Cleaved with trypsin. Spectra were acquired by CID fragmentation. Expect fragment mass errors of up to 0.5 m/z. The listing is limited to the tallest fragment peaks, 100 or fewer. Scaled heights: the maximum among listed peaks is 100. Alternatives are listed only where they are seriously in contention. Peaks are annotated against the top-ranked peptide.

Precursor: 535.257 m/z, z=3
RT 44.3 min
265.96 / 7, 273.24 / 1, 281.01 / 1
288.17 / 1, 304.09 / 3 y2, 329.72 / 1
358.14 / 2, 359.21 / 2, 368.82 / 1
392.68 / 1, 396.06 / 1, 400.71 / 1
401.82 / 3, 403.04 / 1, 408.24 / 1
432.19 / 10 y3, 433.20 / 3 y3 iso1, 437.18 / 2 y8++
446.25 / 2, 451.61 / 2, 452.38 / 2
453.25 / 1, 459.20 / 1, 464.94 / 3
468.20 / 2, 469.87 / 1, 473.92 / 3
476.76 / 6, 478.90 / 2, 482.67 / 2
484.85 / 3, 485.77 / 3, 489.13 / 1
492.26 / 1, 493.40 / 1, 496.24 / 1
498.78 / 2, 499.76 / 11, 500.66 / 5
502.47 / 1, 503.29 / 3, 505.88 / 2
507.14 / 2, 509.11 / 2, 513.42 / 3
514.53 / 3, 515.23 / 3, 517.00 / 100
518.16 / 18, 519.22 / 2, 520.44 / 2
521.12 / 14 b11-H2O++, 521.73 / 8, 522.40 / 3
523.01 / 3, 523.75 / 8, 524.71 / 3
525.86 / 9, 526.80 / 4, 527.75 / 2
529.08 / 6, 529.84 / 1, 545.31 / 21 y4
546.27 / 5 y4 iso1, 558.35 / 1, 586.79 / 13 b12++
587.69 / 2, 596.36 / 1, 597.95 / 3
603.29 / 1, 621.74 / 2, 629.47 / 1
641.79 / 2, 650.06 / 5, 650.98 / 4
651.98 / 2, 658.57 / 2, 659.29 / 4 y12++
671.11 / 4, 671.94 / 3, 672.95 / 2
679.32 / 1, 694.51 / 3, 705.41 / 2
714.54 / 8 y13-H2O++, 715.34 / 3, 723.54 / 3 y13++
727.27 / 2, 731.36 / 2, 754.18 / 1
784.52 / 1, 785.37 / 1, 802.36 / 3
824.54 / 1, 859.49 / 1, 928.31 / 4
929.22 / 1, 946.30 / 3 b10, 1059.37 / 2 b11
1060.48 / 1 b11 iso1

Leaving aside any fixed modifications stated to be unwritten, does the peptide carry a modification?
No, there is none to report.

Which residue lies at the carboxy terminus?
Arginine, i.e. R.

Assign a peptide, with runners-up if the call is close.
{"SAQADEEAGSLLQER": 0.99}

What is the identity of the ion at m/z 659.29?
At m/z 659.29: y12++, corresponding to the last 12 residues (ADEEAGSLLQER), charge 2+.

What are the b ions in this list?
b10, b11 and b12.

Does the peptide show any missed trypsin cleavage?
Count: 0.